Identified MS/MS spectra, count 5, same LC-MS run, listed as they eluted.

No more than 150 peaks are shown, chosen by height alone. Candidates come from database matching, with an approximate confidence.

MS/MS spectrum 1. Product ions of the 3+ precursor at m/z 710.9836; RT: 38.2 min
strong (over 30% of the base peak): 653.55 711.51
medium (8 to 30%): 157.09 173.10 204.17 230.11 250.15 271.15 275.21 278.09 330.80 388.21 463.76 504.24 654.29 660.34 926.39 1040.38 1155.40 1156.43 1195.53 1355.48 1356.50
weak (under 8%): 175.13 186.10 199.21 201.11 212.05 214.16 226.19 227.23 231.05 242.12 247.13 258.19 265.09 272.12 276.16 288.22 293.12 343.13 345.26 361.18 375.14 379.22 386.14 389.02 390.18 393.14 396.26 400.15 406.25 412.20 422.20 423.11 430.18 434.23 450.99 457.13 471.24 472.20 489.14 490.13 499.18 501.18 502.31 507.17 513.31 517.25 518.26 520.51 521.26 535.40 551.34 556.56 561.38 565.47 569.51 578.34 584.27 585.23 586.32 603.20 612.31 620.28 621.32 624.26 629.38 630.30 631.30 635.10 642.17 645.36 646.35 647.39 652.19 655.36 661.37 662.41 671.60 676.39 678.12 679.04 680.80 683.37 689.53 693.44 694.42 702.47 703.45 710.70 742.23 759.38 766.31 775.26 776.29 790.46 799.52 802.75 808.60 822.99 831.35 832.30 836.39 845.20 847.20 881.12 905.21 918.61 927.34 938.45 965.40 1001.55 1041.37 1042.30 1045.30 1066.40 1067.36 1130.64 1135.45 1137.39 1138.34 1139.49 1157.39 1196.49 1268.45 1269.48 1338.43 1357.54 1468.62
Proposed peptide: GVNYTQLSIDNC[+47.9847]DRNDAGK
Est. probability: 90%
Alternatives: none
Formula: C84H135N27O36S
Matched intensity: 26%
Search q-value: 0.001
Species: Homo sapiens
Neutral mass: 2129.929 Da
Order not fixed by the main ion series: G1-V2, T5-Q6, G18-K19
Peak identities: {"204.17": "y2", "275.21": "y3", "390.18": "y4", "504.24": "y5", "660.34": "y6", "330.80": "y6++", "388.21": "y7++", "926.39": "y8", "1040.38": "y9", "1155.40": "y10", "578.34": "y10++", "1268.45": "y11", "1355.48": "y12", "1468.62": "y13", "157.09": "b2", "271.15": "b3", "434.23": "b4", "186.10": "y2-H2O", "258.19": "y3-NH3", "517.25": "b5-H2O", "518.26": "b5-NH3", "759.38": "b7-NH3", "661.37": "y6 isotope", "927.34": "y8 isotope", "1041.37": "y9 isotope", "1156.43": "y10 isotope", "1269.48": "y11 isotope"}

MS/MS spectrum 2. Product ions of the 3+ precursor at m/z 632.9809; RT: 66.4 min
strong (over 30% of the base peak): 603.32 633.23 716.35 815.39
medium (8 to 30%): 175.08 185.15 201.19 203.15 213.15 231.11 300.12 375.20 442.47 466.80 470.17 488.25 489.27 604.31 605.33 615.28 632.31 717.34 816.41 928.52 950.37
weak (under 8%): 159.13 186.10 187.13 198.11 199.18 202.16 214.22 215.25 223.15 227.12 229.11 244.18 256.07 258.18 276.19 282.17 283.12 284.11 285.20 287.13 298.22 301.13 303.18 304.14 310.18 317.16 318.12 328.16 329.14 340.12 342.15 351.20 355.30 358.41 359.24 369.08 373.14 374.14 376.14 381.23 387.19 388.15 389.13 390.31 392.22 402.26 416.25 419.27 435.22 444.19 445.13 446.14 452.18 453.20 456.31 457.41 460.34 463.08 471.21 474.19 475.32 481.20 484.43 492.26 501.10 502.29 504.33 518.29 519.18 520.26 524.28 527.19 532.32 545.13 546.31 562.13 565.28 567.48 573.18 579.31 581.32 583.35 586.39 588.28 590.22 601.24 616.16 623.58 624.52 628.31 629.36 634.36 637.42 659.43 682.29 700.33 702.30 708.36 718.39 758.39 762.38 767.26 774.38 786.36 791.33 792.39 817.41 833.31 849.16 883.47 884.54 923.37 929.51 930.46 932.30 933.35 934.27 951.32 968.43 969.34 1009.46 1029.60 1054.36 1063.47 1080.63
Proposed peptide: TESYPDSSTLVIDIAER as its M+1 isotope
Est. probability: 99%
Alternatives: none
Formula: C81H130N20O32
Matched intensity: 34%
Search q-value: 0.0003
Species: Homo sapiens
Neutral mass: 1895.921 Da (M+1 peak)
Order not fixed by the main ion series: T1-E2, P5-S8
Peak identities: {"175.08": "y1", "304.14": "y2", "375.20": "y3", "488.25": "y4", "603.32": "y5", "716.35": "y6", "815.39": "y7", "928.52": "y8", "1029.60": "y9", "708.36": "y13++", "231.11": "b2", "318.12": "b3", "481.20": "b4", "968.43": "b9", "300.12": "b3-H2O", "950.37": "b9-H2O", "1063.47": "b10-H2O", "532.32": "b10-H2O++", "203.15": "a2", "489.27": "y4 isotope", "604.31": "y5 isotope", "717.34": "y6 isotope", "816.41": "y7 isotope", "929.51": "y8 isotope", "951.32": "b9-H2O isotope"}

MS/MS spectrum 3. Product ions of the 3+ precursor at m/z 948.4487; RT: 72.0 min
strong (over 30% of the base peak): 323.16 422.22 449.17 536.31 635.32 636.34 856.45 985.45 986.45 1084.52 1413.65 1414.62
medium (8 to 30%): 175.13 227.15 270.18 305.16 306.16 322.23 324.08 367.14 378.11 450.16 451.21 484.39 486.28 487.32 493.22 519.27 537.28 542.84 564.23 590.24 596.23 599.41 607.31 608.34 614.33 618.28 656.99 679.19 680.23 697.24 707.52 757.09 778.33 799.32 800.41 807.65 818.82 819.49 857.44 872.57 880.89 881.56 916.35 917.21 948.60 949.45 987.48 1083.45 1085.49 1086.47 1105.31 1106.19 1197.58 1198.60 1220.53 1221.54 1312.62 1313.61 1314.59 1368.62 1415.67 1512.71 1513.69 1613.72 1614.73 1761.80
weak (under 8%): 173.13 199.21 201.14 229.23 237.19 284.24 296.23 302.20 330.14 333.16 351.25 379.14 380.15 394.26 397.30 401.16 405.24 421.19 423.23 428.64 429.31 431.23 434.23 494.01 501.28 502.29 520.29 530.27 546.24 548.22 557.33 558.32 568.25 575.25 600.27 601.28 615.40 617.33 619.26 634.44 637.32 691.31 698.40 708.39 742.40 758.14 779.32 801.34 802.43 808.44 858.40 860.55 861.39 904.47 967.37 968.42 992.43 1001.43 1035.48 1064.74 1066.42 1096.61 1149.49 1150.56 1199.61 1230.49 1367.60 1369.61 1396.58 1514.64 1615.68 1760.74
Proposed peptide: ANHVNVPEC[+47.9847]AFTVTDLVEGGKYEFR
Est. probability: 90%
Alternatives: none
Formula: C124H187N33O42S
Matched intensity: 58%
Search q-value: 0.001
Species: Homo sapiens
Neutral mass: 2842.324 Da
Order not fixed by the main ion series: A1-H3
Peak identities: {"175.13": "y1", "322.23": "y2", "451.21": "y3", "614.33": "y4", "742.40": "y5", "799.32": "y6", "856.45": "y7", "985.45": "y8", "493.22": "y8++", "1084.52": "y9", "1197.58": "y10", "599.41": "y10++", "1312.62": "y11", "656.99": "y11++", "1413.65": "y12", "707.52": "y12++", "1512.71": "y13", "757.09": "y13++", "1613.72": "y14", "807.65": "y14++", "916.35": "y16++", "1105.31": "y19++", "323.16": "b3", "422.22": "b4", "536.31": "b5", "635.32": "b6", "367.14": "b7++", "861.39": "b8", "431.23": "b8++", "1083.45": "b10", "1230.49": "b11", "434.23": "y3-NH3", "596.23": "y4-H2O", "405.24": "b4-NH3", "519.27": "b5-NH3", "617.33": "b6-H2O", "618.28": "b6-NH3", "394.26": "a4", "607.31": "a6", "305.16": "b3-H2O or y2-NH3", "880.89": "y15++ or b16++", "423.23": "b4 isotope", "537.28": "b5 isotope", "615.40": "y4 isotope", "619.26": "b6-NH3 isotope", "636.34": "b6 isotope", "857.44": "y7 isotope", "986.45": "y8 isotope", "1085.49": "y9 isotope", "1198.60": "y10 isotope", "1313.61": "y11 isotope", "1414.62": "y12 isotope", "1614.73": "y14 isotope"}

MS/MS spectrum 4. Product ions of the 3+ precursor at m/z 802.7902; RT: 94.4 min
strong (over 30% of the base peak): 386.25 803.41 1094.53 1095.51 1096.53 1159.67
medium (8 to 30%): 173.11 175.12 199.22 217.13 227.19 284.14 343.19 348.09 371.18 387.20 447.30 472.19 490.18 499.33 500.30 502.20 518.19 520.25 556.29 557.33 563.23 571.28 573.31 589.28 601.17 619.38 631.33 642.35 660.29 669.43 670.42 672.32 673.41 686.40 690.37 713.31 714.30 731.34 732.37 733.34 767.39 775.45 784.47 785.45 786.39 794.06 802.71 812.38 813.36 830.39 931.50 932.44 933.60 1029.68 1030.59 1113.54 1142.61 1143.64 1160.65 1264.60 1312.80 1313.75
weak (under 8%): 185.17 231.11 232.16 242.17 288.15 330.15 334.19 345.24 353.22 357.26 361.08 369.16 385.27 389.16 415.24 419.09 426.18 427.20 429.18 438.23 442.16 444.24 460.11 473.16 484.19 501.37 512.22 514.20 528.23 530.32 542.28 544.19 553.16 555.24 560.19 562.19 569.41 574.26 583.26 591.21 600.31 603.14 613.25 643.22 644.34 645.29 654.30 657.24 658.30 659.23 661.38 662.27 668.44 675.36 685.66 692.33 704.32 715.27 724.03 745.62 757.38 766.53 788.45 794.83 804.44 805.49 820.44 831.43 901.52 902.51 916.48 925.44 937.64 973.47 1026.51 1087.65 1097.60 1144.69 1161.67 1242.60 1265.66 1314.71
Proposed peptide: LVAYKRKPSSSTSGLIQVASNAK as its M+1 isotope
Est. probability: 85%
Alternatives: another sequence or form (15%)
Formula: C105H181N31O33
Matched intensity: 11%
Species: Homo sapiens
Neutral mass: 2405.349 Da (M+1 peak)
Order not fixed by the main ion series: L1-A3, K5-R6, K7-T12, S13-L15, I16-Q17, S20-N21, A22-K23
Peak identities: {"419.09": "y4", "490.18": "y5", "589.28": "y6", "830.39": "y8", "1087.65": "y11", "544.19": "y11++", "284.14": "b3", "447.30": "b4", "731.34": "b6", "788.45": "b15++", "1094.53": "b21++", "925.44": "y9-H2O", "185.17": "a2", "472.19": "y5-H2O or y9++", "831.43": "y8 isotope"}

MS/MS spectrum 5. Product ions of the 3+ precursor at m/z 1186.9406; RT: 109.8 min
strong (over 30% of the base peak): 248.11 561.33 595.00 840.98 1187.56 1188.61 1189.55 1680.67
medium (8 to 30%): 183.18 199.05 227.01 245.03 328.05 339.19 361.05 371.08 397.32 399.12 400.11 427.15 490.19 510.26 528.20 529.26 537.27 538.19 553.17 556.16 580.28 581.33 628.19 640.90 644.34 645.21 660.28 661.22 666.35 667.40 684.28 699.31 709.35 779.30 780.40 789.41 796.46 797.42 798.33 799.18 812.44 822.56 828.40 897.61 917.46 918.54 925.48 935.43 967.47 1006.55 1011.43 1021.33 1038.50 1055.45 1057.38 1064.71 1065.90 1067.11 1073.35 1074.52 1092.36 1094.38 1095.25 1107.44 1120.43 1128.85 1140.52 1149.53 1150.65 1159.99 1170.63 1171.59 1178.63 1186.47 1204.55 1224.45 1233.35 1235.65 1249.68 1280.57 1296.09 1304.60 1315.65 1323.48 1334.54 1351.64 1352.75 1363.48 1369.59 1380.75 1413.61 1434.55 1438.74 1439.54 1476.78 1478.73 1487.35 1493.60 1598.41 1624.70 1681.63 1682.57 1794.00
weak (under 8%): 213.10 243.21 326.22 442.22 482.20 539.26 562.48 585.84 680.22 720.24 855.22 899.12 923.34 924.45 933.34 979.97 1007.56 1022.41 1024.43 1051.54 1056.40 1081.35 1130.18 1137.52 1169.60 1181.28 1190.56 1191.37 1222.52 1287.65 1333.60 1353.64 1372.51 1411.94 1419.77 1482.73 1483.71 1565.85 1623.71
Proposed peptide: EDTPIQLQELLALETALGGQC[+47.9847]VDRQEVAEITK
Est. probability: 85%
Alternatives: another sequence or form (15%)
Formula: C150H252N40O57S
Matched intensity: 32%
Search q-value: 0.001
Species: Homo sapiens
Neutral mass: 3557.800 Da
Order not fixed by the main ion series: E1-D2, T3-I5, L7-Q8, E9-L11, L13-A16, G19-C21, T31-K32
Peak identities: {"248.11": "y2", "361.05": "y3", "490.19": "y4", "561.33": "y5", "660.28": "y6", "789.41": "y7", "917.46": "y8", "1073.35": "y9", "595.00": "y10++", "1287.65": "y11", "1623.71": "y14", "1680.67": "y15", "840.98": "y15++", "897.61": "y16++", "245.03": "b2", "556.16": "b5", "684.28": "b6", "925.48": "b8", "1280.57": "b11", "1351.64": "b12", "227.01": "b2-H2O", "328.05": "b3-H2O", "538.19": "b5-H2O", "779.30": "b7-H2O", "1149.53": "b10-H2O", "1333.60": "b12-H2O", "1438.74": "y12 or y26++", "539.26": "b5-H2O isotope", "562.48": "y5 isotope", "1074.52": "y9 isotope", "1352.75": "b12 isotope", "1681.63": "y15 isotope"}

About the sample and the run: The sample under study is from Homo sapiens. Experimental condition: material: skeletal muscle biopsy; clinical group: healthy (no neuromuscular disorder); extract: whole tissue protein lysate, tryptic digest. Digest: trypsin. The measurements used Orbitrap Fusion Lumos as the mass spectrometer and HCD for fragmentation. MS2 resolution: low (0.5 m/z tolerance).